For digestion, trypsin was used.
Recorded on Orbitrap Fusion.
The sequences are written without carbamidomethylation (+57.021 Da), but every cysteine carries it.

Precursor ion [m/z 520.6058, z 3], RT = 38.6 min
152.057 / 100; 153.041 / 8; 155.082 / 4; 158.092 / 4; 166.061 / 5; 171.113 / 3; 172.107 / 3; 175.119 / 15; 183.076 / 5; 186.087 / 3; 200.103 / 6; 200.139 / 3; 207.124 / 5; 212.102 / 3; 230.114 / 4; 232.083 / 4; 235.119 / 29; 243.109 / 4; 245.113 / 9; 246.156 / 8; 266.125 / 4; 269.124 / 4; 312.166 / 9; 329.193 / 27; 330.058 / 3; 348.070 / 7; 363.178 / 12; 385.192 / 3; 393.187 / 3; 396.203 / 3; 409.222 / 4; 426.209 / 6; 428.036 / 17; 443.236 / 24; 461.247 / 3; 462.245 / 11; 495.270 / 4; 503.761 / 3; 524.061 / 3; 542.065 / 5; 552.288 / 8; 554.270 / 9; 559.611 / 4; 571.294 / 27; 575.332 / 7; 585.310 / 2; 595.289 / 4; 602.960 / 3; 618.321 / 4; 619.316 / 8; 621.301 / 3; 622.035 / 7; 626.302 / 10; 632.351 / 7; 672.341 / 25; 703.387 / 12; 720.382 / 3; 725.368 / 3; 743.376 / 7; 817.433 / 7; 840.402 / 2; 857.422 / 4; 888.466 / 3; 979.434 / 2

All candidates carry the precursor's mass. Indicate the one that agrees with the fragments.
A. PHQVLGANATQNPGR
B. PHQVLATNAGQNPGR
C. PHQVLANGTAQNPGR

A, i.e. PHQVLGANATQNPGR. Matched b and y ions: 16 for A, 9 for B and 12 for C.

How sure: 0.99
Fragment matches:
ion	m/z
int PG	155.08
y1-NH3	158.09
int LG	171.11
y1	175.12
int AN	186.09
a2	207.12
int NP	212.10
int TQ	230.11
b2	235.12
int QN	243.11
int HQ	266.13
int NPG	269.12
y3-NH3	312.17
y3	329.19
b3	363.18
b8²⁺	409.22
y4-NH3	426.21
y4	443.24
b4	462.25
y5-NH3	554.27
y5	571.29
b5	575.33
b6	632.35
y6	672.34
b7	703.39
y7-H2O	725.37
y7	743.38
b8	817.43
y8-NH3	840.40
y8	857.42
b9	888.47